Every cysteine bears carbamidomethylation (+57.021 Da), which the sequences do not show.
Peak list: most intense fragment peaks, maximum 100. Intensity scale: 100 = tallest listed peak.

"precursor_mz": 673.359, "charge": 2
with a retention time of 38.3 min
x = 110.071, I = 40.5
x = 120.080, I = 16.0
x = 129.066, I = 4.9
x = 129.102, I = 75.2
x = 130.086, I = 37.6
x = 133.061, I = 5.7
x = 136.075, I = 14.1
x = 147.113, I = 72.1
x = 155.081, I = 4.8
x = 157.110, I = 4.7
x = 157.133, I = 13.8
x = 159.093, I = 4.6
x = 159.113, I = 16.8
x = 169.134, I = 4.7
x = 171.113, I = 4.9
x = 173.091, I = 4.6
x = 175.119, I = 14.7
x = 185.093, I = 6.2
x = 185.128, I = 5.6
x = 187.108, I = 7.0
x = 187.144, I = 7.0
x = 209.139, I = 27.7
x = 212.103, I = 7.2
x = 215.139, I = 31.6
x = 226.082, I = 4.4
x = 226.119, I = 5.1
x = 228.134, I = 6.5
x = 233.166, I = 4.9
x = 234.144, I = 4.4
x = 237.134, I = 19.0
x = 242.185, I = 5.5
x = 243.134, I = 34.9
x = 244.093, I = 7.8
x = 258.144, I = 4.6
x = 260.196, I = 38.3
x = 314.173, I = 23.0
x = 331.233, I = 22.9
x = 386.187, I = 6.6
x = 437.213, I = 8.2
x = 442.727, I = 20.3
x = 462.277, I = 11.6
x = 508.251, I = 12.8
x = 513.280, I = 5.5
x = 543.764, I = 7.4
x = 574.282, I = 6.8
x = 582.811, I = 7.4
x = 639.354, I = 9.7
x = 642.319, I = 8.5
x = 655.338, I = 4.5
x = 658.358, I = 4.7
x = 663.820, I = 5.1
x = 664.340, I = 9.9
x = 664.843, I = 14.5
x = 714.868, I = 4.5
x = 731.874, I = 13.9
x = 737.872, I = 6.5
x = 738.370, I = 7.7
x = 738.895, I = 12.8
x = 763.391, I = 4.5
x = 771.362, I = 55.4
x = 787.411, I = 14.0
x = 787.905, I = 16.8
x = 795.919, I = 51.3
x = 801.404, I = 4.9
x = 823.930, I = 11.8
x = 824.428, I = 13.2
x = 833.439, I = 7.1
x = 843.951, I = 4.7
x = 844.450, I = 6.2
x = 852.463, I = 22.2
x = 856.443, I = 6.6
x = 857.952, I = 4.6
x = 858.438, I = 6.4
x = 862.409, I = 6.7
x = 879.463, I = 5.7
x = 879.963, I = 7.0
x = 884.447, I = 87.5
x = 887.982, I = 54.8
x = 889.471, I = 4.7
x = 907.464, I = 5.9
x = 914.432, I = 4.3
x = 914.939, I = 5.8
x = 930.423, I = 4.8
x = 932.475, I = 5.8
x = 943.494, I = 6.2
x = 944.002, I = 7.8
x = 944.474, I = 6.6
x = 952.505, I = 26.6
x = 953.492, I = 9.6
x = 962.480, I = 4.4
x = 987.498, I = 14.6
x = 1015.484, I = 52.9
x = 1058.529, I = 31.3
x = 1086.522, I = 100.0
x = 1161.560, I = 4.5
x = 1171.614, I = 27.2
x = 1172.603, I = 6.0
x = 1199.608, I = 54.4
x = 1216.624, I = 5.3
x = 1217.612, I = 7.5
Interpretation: RQVEEEIMALK
How sure: 99%
Modifications: none | Intensity explained: 54% | Backbone bonds with an ion: 8 of 10 | Source protein: Plectin (Plec, Q9QXS1) | Location: 2066-2076 | Precursor neutral mass: 1344.703 Da
Peak annotations:
* 147.11 = y1+
* 260.20 = y2+
* 331.23 = y3+
* 462.28 = y4+
* 833.44 = y7+
* 962.48 = y8+
* 513.28 = b4+
* 642.32 = b5+
* 771.36 = b6+
* 386.19 = b6++
* 884.45 = b7+
* 442.73 = b7++
* 1015.48 = b8+
* 508.25 = b8++
* 1086.52 = b9+
* 543.76 = b9++
* 1199.61 = b10+
* 129.10 = y1-H2O+
* 130.09 = y1-NH3+
* 242.19 = y2-H2O+
* 944.47 = y8-H2O+
* 1058.53 = a9+
* 1171.61 = a10+
* 664.84 = precursor-NH3++
* 157.13 = int AL-CO
* 185.13 = int AL
* 215.14 = int EI-CO
* 228.13 = int QV
* 243.13 = int EI

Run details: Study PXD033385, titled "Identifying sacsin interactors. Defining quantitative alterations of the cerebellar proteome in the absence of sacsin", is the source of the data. Species listed for the study: Homo sapiens and Mus musculus. Sample details: strain: C57BL/6; material: cerebellum; genotype: wild type; extract: whole tissue lysate (8 M urea); method: Orbitrap Exploris 480. Cleaved with trypsin. Spectra were acquired by HCD fragmentation.